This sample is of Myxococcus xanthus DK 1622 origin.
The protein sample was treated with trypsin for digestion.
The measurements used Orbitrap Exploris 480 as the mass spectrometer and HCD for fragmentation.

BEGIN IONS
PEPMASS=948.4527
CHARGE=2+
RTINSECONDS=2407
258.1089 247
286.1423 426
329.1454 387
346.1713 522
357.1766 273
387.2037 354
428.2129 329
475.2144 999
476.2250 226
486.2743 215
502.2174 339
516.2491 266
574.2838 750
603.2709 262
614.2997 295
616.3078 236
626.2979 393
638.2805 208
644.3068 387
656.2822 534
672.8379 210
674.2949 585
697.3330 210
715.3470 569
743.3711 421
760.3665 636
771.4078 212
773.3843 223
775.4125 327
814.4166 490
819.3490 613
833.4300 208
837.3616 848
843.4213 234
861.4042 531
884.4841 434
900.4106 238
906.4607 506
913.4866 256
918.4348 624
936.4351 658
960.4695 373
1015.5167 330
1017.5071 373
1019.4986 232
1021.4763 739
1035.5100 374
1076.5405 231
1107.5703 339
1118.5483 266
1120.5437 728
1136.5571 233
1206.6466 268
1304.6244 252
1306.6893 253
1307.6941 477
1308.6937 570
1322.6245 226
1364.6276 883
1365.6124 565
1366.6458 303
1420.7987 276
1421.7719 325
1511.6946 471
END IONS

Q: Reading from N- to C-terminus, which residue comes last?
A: Glutamine, i.e. Q.

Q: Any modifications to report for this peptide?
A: No, none.

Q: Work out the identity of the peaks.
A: y4+ (346.17); y5+ (475.21); y6+ (574.28); y7+ (760.37); y8+ (861.40); y9+ (960.47); b3+ (286.14); b5+ (502.22); b6+ (603.27); b7+ (674.29); b8+ (837.36); b9+ (936.44); b10+ (1035.51); b11+ (1136.56); b12+ (1322.62); y4-NH3+ (329.15); b7-H2O+ (656.28); b8-H2O+ (819.35); b9-H2O+ (918.43); b10-H2O+ (1017.51); b11-H2O+ (1118.55); b12-H2O+ (1304.62); int EGA (258.11); int VEGA (357.18); int VTW (387.20); int VVTW (486.27); int TWVE (516.25)

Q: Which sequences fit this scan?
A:
1. GVEDTTAYVVTWVEGAAQ, confident, 99%

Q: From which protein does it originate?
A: Lipoprotein (MXAN_7332, Q1CVX8), residues 235 to 252.

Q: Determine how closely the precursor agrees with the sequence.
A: Using the theoretical m/z of 948.4547, one obtains an error of -2.1 ppm.

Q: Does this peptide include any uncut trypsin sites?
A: None present.